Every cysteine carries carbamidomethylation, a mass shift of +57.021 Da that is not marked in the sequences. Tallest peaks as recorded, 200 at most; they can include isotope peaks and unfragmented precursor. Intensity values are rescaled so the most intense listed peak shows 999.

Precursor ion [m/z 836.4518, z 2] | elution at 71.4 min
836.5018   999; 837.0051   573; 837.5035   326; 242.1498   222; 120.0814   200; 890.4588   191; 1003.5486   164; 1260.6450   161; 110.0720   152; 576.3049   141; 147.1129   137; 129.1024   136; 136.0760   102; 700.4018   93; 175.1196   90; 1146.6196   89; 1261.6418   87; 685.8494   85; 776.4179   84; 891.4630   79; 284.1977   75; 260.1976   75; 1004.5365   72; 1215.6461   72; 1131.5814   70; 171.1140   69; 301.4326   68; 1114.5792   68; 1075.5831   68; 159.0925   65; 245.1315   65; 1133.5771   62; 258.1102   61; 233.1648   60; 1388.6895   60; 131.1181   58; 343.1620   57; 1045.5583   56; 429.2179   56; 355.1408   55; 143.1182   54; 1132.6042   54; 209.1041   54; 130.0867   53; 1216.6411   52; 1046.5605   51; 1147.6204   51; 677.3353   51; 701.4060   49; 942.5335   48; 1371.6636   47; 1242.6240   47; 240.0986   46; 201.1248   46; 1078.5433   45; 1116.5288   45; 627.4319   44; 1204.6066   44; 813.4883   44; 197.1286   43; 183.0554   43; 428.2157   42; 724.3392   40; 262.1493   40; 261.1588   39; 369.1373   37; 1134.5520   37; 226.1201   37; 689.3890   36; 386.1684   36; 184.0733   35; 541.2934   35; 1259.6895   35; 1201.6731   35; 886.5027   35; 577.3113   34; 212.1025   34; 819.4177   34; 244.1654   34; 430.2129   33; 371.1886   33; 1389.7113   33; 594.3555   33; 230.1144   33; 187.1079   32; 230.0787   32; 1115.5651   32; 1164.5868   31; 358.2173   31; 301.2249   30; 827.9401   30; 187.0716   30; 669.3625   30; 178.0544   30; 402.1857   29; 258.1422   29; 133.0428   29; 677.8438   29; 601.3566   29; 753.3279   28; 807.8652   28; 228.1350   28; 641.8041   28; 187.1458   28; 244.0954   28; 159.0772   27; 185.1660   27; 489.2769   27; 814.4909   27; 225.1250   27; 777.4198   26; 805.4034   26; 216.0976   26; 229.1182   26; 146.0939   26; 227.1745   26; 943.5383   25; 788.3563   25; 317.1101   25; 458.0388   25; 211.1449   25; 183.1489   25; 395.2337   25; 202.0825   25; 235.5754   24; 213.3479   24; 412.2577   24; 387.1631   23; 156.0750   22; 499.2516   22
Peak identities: 129.1024 is y1-H2O, 130.0867 is y1-NH3, 143.1182 is a2, 147.1129 is y1, 171.1140 is b2, 260.1976 is y2, 284.1977 is b3, 317.1101 is internal-SND, 343.1620 is internal-NDI, 386.1684 is internal-QEQ, 395.2337 is b4-NH3, 412.2577 is b4, 489.2769 is y4, 499.2516 is internal-IQEQ, 541.2934 is b5, 576.3049 is y5, 577.3113 is y5 iso1, 669.3625 is b6, 685.8494 is y12-H2O^2+, 689.3890 is y6, 776.4179 is y7, 777.4198 is y7 iso1, 827.9401 is precursor-NH3^2+, 890.4588 is y8, 891.4630 is y8 iso1, 1003.5486 is y9, 1114.5792 is y10-NH3, 1131.5814 is y10, 1242.6240 is y11-H2O, 1260.6450 is y11, 1261.6418 is y11 iso1, 1371.6636 is y12-NH3, 1388.6895 is y12
Proposed peptide: GLIQEQLNSLSNDIK, firm
Bonds covered: 12 of 14
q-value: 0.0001
Protein: WD repeat-containing protein 11 (wdr11, F1QEB7)
Taxon: Danio rerio
Measured neutral mass: 1670.889 Da
Order not fixed by the main ion series: G1-L2, N12-D13

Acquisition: In terms of species, the sample is from Danio rerio. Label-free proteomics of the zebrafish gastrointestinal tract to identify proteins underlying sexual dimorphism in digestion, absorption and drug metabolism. Recorded for this sample: material: gastrointestinal tract. Enzyme used for proteolysis: trypsin. Peptides were fragmented with HCD and the spectra were recorded on Q Exactive HF.